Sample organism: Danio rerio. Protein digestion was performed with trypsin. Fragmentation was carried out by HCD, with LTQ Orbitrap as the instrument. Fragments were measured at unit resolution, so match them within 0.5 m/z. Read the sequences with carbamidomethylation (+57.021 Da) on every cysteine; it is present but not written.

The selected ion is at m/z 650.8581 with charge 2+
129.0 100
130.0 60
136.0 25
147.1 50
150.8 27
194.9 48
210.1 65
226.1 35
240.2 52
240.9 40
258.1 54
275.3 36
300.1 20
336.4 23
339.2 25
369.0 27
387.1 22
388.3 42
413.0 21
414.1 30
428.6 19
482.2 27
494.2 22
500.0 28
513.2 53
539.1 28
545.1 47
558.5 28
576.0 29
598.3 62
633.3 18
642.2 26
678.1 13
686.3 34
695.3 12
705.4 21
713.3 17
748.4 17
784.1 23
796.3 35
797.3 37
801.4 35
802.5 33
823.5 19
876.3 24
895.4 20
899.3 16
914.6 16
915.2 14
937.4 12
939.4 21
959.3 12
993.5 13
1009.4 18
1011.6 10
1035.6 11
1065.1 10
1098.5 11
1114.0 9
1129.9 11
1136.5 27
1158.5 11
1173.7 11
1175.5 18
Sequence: QEELDQAVIKK
Match confidence: 99%
Modified residues: none; Elemental formula: C56H97N15O20; Calculated mass: 1299.7034 Da; Mass error: -1.4 ppm; Intensity explained: 36%; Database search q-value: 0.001; Source protein: E1 ubiquitin-activating enzyme (uba1, A0A8M2B975); Order not shown by the fragments: Q1-E2, A7-V8
What each peak is: 147.1 [y1] | 275.3 [y2] | 388.3 [y3] | 558.5 [y5] | 686.3 [y6] | 801.4 [y7] | 914.6 [y8] | 258.1 [b2] | 387.1 [b3] | 500.0 [b4] | 129.0 [y1-H2O] | 240.9 [b2-NH3] | 369.0 [b3-H2O] | 482.2 [b4-H2O] | 796.3 [b7-H2O] | 895.4 [b8-H2O] | 1009.4 [b9-NH3] | 1136.5 [b10-H2O]